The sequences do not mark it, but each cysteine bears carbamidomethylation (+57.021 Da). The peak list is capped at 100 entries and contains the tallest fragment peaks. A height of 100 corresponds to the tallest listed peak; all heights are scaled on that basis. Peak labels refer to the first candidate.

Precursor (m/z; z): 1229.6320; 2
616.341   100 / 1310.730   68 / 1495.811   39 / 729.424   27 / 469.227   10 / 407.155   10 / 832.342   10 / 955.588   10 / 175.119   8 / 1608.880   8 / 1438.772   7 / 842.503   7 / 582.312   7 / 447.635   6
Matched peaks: 175.119 is y1, 407.155 is internal SGFD, 469.227 is internal PEEL, 582.312 is internal PEELI, 616.341 is y6, 729.424 is y7, 832.342 is b9-18, 842.503 is y8, 955.588 is y9, 1310.730 is y12, 1438.772 is y13, 1495.811 is y14, 1608.880 is y15
Top hit: DGSLSGFDALGQPEELIIPSSVAR
Match confidence: very likely
PTMs: none
Chemical formula: C107H172N28O38
Calculated mass: 2457.2387 Da
Mass error: +4.4 ppm
Explained intensity: 98%
Bond coverage: 9 of 23
Taxon: Synechococcus elongatus
Residues the ladder does not order: D1-A9, P13-E15, P19-A23

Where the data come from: The analysed material came from Synechococcus elongatus PCC 7942 = FACHB-805. Conditions of this sample: strain: PCC 7942; material: isolated thylakoid membranes; genotype: wild type; medium: BG11; treatment: growth light (40 µmol photons m-2 s-1); time: 14 days. The digesting enzyme was trypsin. The measurements were made on Q Exactive.